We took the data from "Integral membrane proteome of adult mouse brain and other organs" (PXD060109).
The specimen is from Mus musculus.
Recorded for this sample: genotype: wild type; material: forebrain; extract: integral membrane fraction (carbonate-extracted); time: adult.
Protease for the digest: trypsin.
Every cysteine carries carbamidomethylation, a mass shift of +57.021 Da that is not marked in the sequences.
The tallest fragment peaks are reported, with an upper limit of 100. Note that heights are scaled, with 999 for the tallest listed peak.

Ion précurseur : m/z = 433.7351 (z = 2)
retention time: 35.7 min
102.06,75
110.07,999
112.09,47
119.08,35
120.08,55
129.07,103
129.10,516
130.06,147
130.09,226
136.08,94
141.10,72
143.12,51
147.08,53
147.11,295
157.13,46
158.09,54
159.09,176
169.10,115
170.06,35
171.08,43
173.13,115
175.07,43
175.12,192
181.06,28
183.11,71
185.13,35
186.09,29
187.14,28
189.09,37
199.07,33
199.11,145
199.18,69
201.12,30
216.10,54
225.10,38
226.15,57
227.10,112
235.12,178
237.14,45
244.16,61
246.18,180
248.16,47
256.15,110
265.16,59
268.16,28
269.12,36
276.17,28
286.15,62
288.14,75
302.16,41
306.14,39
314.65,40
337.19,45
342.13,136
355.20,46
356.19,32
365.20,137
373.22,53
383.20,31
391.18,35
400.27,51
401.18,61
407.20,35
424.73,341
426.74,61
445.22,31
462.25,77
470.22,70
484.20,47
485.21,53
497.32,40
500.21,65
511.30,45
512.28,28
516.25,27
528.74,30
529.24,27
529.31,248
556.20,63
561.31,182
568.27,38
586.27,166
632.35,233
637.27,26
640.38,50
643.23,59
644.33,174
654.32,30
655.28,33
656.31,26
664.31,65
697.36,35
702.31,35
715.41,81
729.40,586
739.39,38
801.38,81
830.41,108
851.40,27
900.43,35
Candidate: HPAVWTR (confidence 99%)
Modified residues: none | Molecular formula: C40H59N13O9 | Precursor error: -0.3 ppm | Share of listed intensity explained: 36% | Backbone bonds with an ion: 6 of 6 | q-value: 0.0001 | From protein: F-box only protein 41 (Fbxo41, Q6NS60) | Residues: 583-589 | Precursor neutral mass: 865.456 Da | Order not fixed by the main ion series: none
Peak assignments: 110.07 [imm H], 112.09 [imm R-NH3], 158.09 [y1-NH3], 159.09 [imm W], 175.12 [y1], 235.12 [b2], 268.16 [int(PAV)], 276.17 [y2], 288.14 [b3-H2O], 365.20 [y6²⁺], 424.73 [prec-H2O²⁺], 445.22 [y3-NH3], 462.25 [y3], 561.31 [y4], 632.35 [y5], 729.40 [y6]